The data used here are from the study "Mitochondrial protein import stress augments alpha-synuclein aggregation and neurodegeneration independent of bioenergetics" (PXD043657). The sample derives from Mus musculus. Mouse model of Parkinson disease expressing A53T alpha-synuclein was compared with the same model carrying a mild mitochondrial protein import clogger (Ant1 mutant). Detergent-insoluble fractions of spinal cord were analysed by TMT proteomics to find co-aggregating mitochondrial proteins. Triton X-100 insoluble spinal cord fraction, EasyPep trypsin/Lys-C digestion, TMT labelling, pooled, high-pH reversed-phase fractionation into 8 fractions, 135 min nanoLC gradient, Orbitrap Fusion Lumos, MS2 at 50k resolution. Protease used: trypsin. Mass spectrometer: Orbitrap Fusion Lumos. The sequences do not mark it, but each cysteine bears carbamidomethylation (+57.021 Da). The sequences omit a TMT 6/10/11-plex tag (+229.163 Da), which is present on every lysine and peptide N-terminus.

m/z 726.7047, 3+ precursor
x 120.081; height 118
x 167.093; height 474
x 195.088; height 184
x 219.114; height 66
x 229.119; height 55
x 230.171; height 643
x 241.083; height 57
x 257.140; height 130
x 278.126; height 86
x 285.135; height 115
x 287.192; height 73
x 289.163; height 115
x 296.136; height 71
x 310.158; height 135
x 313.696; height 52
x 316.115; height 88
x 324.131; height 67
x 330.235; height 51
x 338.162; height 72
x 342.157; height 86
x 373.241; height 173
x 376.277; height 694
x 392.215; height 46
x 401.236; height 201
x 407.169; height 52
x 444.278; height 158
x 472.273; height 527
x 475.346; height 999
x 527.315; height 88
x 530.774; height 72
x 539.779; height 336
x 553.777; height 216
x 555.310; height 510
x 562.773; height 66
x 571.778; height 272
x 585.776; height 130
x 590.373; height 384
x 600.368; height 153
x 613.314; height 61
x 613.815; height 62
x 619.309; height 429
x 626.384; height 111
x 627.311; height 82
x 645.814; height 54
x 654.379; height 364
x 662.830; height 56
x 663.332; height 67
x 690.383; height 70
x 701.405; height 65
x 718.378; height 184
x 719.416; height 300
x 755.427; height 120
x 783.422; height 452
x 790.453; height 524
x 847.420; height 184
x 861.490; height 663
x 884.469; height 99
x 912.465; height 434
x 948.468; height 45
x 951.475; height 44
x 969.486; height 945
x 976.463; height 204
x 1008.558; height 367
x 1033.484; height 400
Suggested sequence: GNAM(ox)VEEGHFAAEDVK
Certainty: 99%
Not ruled out: none
Elemental formula: C88[13C]8H150N22[15N]2O31S
Theoretical neutral mass: 2177.0829 Da
Error: +4.3 ppm
Share of listed intensity explained: 81%
Cleavages seen: 15 of 15
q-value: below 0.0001
Organism: Mus musculus
Annotated peaks: y2 at 475.346; b8-CH4SO at 969.486; y1 at 376.277; y6 at 861.490; intact tag at 230.171; b3 at 472.273; y5 at 790.453; b4-CH4SO at 555.310; GH-CO internal at 167.093; b6-CH4SO at 783.422; b7-CH4SO at 912.465; b4 at 619.309; b8 at 1033.484; y3 at 590.373; y7 at 1008.558; b5-CH4SO at 654.379; y4 at 719.416; b7 at 976.463; b2 at 401.236; GH internal at 195.088; b6 at 847.420; b5 at 718.378; a2 at 373.241; a3 at 444.278; HF-CO internal at 257.140; b9++ at 585.776; immonium F at 120.081; HF internal at 285.135; EEG internal at 316.115; GHF internal at 342.157; b1 at 287.192; a5 at 690.383; EGH internal at 324.131; FA internal at 219.114; y4-H2O at 701.405; VE internal at 229.119; a7 at 948.468